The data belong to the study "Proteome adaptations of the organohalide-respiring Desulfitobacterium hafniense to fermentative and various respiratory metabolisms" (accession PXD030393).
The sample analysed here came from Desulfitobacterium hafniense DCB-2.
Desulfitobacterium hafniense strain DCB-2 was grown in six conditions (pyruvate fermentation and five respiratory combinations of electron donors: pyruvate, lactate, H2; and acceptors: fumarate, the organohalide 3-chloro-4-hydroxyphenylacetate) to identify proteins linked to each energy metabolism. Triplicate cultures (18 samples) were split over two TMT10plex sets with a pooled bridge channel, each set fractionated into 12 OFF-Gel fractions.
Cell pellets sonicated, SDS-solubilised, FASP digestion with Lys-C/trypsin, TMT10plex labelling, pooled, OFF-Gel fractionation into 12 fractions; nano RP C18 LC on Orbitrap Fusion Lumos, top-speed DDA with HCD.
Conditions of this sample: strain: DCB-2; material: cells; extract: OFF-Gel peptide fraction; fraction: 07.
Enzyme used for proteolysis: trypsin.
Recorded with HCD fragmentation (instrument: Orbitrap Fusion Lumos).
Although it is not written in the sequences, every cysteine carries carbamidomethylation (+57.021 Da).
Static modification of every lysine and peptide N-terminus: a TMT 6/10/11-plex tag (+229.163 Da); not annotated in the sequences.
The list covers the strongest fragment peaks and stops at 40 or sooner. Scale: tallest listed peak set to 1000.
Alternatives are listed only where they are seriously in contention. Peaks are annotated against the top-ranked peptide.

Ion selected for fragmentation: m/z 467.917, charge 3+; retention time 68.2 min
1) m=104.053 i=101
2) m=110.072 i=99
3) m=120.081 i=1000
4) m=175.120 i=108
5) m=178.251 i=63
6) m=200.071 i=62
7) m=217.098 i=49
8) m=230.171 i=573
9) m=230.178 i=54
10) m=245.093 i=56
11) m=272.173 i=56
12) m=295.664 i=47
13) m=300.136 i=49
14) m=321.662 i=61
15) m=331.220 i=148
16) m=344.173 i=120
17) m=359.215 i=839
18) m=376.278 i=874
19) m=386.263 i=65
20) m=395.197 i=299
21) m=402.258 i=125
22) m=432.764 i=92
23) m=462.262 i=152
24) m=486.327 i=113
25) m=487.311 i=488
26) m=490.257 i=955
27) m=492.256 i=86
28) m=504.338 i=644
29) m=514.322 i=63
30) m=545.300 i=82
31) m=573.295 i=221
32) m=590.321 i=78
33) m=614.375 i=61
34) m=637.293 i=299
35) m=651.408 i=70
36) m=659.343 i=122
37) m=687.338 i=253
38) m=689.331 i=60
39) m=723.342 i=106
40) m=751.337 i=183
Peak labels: 120.081 = immonium F, 490.257 = b2, 376.278 = y1, 359.215 = b1, 504.338 = y2, 230.171 = tag ion, 487.311 = y2-NH3, 637.293 = b3, 687.338 = b4-CH4SO, 573.295 = b3-CH4SO, 751.337 = b4, 462.262 = a2, 331.220 = a1, 486.327 = y2-H2O, 723.342 = a4, 104.053 = immonium M, 651.408 = y3
Match: EMM(ox)NFQK - 0.98
Formula: C55[13C]8H102N12[15N]2O17S2
Calculated mass: 1400.7198 Da
Bond coverage: 6 of 6
Protein match: Flagellin (Dhaf_4189, B8FTV4)
Organism: Desulfitobacterium hafniense
Measured neutral mass: 1400.729 Da